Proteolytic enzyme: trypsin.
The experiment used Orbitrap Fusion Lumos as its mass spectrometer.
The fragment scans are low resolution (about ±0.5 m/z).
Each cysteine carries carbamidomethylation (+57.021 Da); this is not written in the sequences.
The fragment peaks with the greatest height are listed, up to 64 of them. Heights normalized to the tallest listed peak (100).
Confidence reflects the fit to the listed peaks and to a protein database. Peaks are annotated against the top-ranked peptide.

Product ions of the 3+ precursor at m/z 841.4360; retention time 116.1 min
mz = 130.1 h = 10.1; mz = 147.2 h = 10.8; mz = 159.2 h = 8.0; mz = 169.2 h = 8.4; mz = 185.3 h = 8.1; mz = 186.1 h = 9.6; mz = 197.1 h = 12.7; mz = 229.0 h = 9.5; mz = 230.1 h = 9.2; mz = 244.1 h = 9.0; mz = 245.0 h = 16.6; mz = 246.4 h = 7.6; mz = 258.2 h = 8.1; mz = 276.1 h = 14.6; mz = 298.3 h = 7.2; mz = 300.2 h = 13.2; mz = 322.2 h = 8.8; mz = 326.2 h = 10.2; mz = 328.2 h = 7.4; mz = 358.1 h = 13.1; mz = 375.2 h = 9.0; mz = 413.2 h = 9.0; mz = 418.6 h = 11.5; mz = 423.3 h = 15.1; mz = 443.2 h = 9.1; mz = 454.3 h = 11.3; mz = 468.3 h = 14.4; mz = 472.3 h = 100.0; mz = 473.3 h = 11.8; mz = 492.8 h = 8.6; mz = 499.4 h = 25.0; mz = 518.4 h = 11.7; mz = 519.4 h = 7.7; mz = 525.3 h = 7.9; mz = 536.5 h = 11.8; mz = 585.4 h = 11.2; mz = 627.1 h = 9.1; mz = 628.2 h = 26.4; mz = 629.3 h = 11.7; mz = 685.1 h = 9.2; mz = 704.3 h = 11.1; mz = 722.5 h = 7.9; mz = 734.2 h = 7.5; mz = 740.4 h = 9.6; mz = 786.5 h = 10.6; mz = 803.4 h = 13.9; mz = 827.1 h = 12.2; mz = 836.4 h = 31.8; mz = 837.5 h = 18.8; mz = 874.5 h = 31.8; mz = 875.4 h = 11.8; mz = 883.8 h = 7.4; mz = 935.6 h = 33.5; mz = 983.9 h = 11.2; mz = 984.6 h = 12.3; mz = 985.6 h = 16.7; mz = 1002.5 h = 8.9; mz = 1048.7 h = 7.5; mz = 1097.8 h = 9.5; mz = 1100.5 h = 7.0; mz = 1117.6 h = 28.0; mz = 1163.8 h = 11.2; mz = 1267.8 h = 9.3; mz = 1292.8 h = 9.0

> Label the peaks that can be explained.
y1 +K 147.2, y2 +E 276.1, y3 +V 375.2, y4 +P 472.3, y5 +L 585.4, y6 +W(diox) 803.4, y7 +A 874.5, y8 +Q 1002.5, y9 +D 1117.6, b2 +AI 185.3, b3 +H 322.2, b4 +T 423.3, b6 +LW 722.5, b7 +N 836.4, b8 +V 935.6, b8^2+ 468.3, b9 +L 1048.7, b9^2+ 525.3, b11 +DE 1292.8, y1-NH3 130.1, y2-H2O 258.2, y4-H2O 454.3, y6-NH3 786.5, y8-H2O 984.6, y9-NH3 1100.5, b5-H2O 518.4, b6-H2O 704.3, Imm-W 159.2, y4 13C 473.3, b7 13C 837.5, y7 13C 875.4

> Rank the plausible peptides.
AIHTLWNVLDELDQAW(diox)LPVEK
Match confidence: highly likely